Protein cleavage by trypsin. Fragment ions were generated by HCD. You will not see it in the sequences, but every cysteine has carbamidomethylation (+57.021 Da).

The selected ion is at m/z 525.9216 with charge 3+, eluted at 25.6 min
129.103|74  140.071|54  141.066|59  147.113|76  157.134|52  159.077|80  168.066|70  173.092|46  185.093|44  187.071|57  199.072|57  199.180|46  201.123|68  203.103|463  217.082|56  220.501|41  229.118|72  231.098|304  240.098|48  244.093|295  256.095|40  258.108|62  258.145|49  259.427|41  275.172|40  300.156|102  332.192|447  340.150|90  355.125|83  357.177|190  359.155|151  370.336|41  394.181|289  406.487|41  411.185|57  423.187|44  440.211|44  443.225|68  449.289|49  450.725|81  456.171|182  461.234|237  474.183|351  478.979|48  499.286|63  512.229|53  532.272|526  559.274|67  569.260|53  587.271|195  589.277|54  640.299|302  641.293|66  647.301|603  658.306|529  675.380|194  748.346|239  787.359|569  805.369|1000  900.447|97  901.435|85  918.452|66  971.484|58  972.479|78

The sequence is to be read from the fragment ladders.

Taking the precursor at m/z 525.9216 with its charge of 3+, we get a neutral mass of 1574.743 Da.

Starting from water plus a proton (19.018), the y series reads from the C-terminus:
y1 147.113: +128.095 = K
y2 275.172: +128.059 = Q
y3 332.192: +57.020 = G
y4 461.234: +129.042 = E
y5 532.272: +71.038 = A
y6 647.301: +115.029 = D
y7 748.346: +101.045 = T
y8 805.369: +57.023 = G
y9 918.452: +113.083 = L/I
Spacing between the final y ion and MH+: 657.30 = a gap, not read here

b ladder, starting at 1.007 for a proton, read from the N-terminus:
b2 231.098: +230.091 = a mass that would fit E + T, or M + V
b3 359.155: +128.057 = Q
b4 474.183: +115.028 = D
b5 587.271: +113.088 = L/I
b6 658.306: +71.035 = A

What the steps support is {230.091}QDLALGTDAEGQK; they leave the rest open. Any L could be I.

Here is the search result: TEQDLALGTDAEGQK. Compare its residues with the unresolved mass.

230.091: TE, 230.090 by calculation
Peptide mass: 1574.742 Da (calculated).

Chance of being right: 0.99
Ion assignments: 147.113 = y1, 275.172 = y2, 332.192 = y3, 461.234 = y4, 532.272 = y5, 647.301 = y6, 748.346 = y7, 805.369 = y8, 918.452 = y9, 231.098 = b2, 359.155 = b3, 474.183 = b4, 587.271 = b5, 658.306 = b6, 129.103 = y1-H2O, 258.145 = y2-NH3, 443.225 = y4-H2O, 787.359 = y8-H2O, 394.181 = y8-H2O++, 900.447 = y9-H2O, 901.435 = y9-NH3, 450.725 = y9-H2O++, 971.484 = y10-H2O, 456.171 = b4-H2O, 569.260 = b5-H2O, 640.299 = b6-H2O, 203.103 = a2, 559.274 = a5, 141.066 = internal-GT-H2O, 159.077 = internal-GT, 187.071 = internal-DA, 199.072 = internal-TD-H2O, 201.123 = internal-DL-CO, 217.082 = internal-TD, 229.118 = internal-DL, 240.098 = internal-EQ-H2O, 244.093 = internal-QD, 258.108 = internal-EQ, 300.156 = internal-DLA, 357.177 = internal-QDL